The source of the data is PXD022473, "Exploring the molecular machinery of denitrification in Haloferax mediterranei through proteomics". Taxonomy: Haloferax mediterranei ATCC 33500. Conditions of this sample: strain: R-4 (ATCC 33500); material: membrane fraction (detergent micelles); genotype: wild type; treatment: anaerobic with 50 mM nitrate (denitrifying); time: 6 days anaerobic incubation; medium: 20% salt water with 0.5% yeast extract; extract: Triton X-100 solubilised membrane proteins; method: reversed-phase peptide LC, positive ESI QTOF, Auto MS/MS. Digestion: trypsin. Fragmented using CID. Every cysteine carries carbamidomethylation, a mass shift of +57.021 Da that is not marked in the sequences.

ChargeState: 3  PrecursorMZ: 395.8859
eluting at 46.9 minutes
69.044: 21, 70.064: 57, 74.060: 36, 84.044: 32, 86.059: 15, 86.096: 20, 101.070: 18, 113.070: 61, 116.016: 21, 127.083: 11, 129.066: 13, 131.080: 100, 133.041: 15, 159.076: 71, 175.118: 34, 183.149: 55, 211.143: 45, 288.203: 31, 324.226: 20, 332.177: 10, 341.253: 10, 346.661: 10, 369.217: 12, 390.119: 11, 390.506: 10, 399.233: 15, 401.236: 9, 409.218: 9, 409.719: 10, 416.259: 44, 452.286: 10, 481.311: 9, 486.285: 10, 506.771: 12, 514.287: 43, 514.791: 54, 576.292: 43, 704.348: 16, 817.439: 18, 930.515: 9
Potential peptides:
1) GTPLIQCQIR (99%)
PTMs: only the fixed ones
Chemical formula: C50H88N16O15S
Theoretical neutral mass: 1184.6336 Da
Matched intensity: 77%
Bond coverage: 8 of 9
From protein: CBS domain-containing protein (cbs, I3R769)
Location: 316-325
Species: Haloferax mediterranei
Measured neutral mass: 1184.636 Da
What each peak is: {"imm(P)": 70.06, "imm(T)": 74.06, "imm(Q-NH3)": 84.04, "imm(L/I)": 86.10, "imm(Q)": 101.07, "a(2)": 131.08, "imm(C(cam))": 133.04, "b(2)": 159.08, "y(1)": 175.12, "int(PL-CO)": 183.15, "int(PL)": 211.14, "y(2)": 288.20, "int(PLI)": 324.23, "b(4)": 369.22, "y(3)-NH3": 399.23, "y(6)²⁺": 409.22, "y(3)": 416.26, "int(PLIQ)": 452.29, "y(8)²⁺": 514.29, "y(8)²⁺ M+1": 514.79, "y(4)": 576.29, "y(5)": 704.35, "y(6)": 817.44, "y(7)": 930.52}